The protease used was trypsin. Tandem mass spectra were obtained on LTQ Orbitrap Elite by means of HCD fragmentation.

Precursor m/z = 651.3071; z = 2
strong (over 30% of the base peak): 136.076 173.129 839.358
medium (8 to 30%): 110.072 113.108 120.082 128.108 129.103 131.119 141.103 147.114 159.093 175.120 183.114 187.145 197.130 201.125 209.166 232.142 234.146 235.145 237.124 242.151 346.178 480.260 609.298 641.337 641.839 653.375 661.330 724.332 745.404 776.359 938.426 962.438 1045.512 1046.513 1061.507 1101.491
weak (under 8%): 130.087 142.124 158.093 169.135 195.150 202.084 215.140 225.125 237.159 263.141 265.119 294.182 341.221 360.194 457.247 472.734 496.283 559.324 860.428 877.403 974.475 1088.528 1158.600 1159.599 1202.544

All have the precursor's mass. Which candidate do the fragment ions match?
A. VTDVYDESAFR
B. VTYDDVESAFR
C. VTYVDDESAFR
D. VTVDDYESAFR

Candidate C.

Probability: 99%
Peak annotations:
mz,ion
120.082,immonium F
136.076,immonium Y
158.093,y1-NH3
173.129,a2
175.120,y1
183.114,b2-H2O
201.125,b2
235.145,int. YV-CO
237.124,int. TY-CO
263.141,int. YV
265.119,int. TY
346.178,b3-H2O
480.260,y4
609.298,y5
724.332,y6
839.358,y7
938.426,y8
1101.491,y9
1202.544,y10
Another precursor seems to contribute: LQVWDTAGQER, 2+, precursor 651.83. Ions: b2 242.151, b3 341.221, y6 661.330, y7 776.359, y8 962.438, y9 1061.507